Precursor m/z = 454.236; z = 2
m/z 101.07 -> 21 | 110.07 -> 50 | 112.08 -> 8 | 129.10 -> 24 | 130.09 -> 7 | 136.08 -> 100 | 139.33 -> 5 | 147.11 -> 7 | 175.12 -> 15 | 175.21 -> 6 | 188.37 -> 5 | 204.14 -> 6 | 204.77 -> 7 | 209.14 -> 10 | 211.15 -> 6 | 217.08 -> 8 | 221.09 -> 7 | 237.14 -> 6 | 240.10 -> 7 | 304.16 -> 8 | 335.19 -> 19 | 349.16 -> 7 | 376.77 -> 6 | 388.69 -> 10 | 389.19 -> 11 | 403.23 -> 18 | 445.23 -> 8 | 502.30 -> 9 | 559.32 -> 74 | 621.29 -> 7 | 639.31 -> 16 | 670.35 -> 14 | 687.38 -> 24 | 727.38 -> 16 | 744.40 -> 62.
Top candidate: YGQGVVER
Confidence: near certain
Chemical formula: C39H62N12O13
Calculated mass: 906.4559 Da
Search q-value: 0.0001
Protein: Cell division protein FtsX (SAMN02745219_00568, A0A1M6C247)
Protein positions: 154-161
Measured neutral mass: 906.457 Da
Peak identities:
175.12  y1
304.16  y2
403.23  y3
502.30  y4
559.32  y5
687.38  y6
744.40  y7
221.09  b2
349.16  b3
670.35  y6-NH3
335.19  y6-H2O++
727.38  y7-NH3
445.23  prec-H2O++
101.07  imm. Q
136.08  imm. Y

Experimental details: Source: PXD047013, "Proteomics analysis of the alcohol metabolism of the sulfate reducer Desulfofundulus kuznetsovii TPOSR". The sample was obtained from Desulfofundulus sp. TPOSR. The sample: strain: TPOSR (DSM 110707); genome: GCF_011393055.1; material: cells; treatment: lactate (20 mM) as electron donor; time: mid-exponential phase. The proteins were cleaved with trypsin. The mass spectrometer used was Orbitrap Exploris 480, with HCD as the fragmentation method.